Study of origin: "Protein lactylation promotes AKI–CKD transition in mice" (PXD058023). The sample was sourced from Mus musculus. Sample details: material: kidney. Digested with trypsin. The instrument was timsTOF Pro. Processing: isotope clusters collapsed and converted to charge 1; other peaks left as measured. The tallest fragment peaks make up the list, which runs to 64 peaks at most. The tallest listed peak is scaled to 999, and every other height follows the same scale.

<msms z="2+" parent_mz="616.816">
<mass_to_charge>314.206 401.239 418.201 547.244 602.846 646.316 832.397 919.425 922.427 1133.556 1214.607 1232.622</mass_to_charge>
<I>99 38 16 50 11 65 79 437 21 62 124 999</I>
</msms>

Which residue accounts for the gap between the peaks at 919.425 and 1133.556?
A gap of 214.131 fits lysine (K) with hydroxyisobutyrylation, residue mass 214.132.

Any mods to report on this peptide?
Yes, the peptide has hydroxyisobutyrylation on K2.

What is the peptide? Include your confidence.
VK(hib)SWVEENR (90%)

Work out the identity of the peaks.
p = 1232.622, y7 = 919.425, b2 = 314.206, y6 = 832.397, y5 = 646.316, y8 = 1133.556, y4 = 547.244, b3 = 401.239, y3 = 418.201

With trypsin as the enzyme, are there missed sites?
No missed cleavages.

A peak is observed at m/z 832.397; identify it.
Peak m/z 832.397 -> y6: the last 6 residues (WVEENR), charge 1+.